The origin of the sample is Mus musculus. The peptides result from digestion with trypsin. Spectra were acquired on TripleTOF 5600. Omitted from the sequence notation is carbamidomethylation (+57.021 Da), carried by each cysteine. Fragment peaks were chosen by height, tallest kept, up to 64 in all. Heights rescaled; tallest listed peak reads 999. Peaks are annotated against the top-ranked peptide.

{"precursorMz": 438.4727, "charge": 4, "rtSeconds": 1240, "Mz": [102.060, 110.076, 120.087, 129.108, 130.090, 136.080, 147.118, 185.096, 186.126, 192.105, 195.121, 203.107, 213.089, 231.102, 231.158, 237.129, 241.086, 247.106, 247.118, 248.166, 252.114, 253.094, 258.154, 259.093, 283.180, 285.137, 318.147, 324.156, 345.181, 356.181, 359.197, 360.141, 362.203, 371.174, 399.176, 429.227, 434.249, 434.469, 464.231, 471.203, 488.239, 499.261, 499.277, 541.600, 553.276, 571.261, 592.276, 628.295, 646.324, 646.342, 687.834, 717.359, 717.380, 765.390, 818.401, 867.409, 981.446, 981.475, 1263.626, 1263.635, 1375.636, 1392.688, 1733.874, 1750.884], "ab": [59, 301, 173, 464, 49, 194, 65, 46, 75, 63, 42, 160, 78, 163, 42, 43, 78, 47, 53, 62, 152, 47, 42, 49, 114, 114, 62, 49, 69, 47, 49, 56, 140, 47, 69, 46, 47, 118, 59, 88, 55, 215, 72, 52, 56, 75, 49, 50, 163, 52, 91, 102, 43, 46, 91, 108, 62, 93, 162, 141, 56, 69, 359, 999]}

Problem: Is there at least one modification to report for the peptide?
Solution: No, none to report.

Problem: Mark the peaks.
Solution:
- y3, 362.203
- y4, 499.261
- y5, 646.324
- y6, 717.359
- y7, 818.401
- y8, 981.475
- y11, 1263.635
- y12, 1392.688
- y14+++, 541.600
- b3, 359.197
- b4, 488.239
- b10++, 553.276
- y3-NH3, 345.181
- y12-H2O++, 687.834
- b4-NH3, 471.203
- int(TEE), 360.141
- int(FHN), 399.176

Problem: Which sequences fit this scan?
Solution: KTEEPGKYTAFHNTK, 99%